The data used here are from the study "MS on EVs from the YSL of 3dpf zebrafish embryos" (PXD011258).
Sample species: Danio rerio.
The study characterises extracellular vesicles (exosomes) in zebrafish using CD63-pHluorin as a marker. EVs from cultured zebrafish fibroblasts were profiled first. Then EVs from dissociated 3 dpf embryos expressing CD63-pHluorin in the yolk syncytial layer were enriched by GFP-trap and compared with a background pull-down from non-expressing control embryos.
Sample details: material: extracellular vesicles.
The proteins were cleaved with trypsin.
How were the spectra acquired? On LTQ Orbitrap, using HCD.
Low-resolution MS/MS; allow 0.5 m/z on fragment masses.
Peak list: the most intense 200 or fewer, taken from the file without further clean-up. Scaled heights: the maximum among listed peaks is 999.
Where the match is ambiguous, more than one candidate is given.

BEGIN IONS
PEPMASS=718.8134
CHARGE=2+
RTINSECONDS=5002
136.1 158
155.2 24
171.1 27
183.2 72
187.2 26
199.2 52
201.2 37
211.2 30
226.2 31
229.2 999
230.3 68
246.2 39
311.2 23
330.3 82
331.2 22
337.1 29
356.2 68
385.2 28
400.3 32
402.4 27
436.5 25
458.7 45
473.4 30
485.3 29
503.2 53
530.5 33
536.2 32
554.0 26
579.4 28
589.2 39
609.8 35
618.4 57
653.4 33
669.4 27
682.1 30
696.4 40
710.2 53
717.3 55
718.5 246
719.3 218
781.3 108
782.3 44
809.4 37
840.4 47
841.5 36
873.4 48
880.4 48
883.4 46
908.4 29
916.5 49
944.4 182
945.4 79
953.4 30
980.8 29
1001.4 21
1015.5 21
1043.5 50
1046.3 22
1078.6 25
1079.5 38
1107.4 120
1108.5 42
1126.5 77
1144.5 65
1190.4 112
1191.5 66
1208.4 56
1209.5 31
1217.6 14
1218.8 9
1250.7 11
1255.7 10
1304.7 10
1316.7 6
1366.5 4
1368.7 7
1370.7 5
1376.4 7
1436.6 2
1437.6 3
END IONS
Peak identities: 229.2 is y2 +PL; 330.3 is y3 +T; 609.8 is y9 2+; 356.2 is b3 +AFH; 503.2 is b4 +M(+15.99); 618.4 is b5 +D; 781.3 is b6 +Y; 944.4 is b7 +Y; 1107.4 is b8 +Y; 1208.4 is b9 +T; 211.2 is y2-H2O; 201.2 is b2-H2O; 485.3 is b4-H2O; 1190.4 is b9-H2O; 1079.5 is a8; 136.1 is Imm-Y; 782.3 is b6 M+1; 945.4 is b7 M+1; 1108.5 is b8 M+1; 1191.5 is b9-H2O M+1; 1209.5 is b9 M+1
Potential peptides:
  AFHM(+15.99)DYYYTPL - 99%
Modifications: oxidation on M4
Precursor mass error: +0.3 ppm
Share of listed intensity explained: 52%
Bond coverage: 8 of 10
Source protein: Vitellogenin 5 precursor (vtg5, A0A8M1N6R0)
Residues: 630-640
Organism: Danio rerio
Observed mass: 1435.612 Da